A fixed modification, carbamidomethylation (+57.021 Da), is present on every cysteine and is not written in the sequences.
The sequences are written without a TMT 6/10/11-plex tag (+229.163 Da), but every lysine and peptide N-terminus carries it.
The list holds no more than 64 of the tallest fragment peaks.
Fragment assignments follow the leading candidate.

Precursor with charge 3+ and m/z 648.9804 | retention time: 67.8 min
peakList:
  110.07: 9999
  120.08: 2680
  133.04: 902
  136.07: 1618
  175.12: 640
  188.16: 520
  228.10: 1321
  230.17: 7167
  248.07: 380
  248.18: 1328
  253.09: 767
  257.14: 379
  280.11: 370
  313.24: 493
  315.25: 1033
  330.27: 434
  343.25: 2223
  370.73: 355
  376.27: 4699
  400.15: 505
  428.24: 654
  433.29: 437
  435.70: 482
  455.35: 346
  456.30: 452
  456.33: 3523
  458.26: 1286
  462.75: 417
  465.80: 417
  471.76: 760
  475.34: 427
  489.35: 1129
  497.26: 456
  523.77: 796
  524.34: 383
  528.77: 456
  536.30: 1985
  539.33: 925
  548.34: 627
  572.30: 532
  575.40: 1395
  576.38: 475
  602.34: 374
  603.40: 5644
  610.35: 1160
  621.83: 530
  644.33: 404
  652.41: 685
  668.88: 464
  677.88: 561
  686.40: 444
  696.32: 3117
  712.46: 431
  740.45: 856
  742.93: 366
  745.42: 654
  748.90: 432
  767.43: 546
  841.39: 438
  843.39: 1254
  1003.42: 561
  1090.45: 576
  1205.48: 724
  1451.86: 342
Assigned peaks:
376.27,y1+ +K
536.30,y2+ +C
696.32,y3+ +C
843.39,y4+ +F
1003.42,y5+ +C
1090.45,y6+ +S
1205.48,y7+ +N[+0.9840]
343.25,b1+ +L
456.33,b2+ +I
603.40,b3+ +F
740.45,b4+ +H
370.73,b4++
428.24,b5++ +N[+0.9840]
471.76,b6++ +S
462.75,b6-H2O++
315.25,a1+
575.40,a3+
712.46,a4+
248.07,internal SC
253.09,internal HN[+0.9840]
400.15,internal FHN[+0.9840]
110.07,imm H
120.08,imm F
133.04,imm C(cam)
230.17,cleaved tag
Match: LIFHN[+0.9840]SCFCCK, probability 0.99
Modifications: deamidation on N5 | Chemical formula: C80[13C]8H135N19[15N]2O22S3 | Organism: Mus musculus | Observed mass: 1943.919 Da | Order taken from the database: none

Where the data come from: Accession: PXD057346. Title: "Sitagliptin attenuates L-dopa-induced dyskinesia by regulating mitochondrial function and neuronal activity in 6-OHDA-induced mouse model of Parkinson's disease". Sample organism: Mus musculus. The sample: run type: fraction series; material: striatum; mixed conditions: vehicle + L-dopa and sitagliptin + L-dopa; fraction: fraction 09. Proteolysis: trypsin. For these measurements the instrument was Orbitrap Exploris 240 and fragmentation was done by HCD.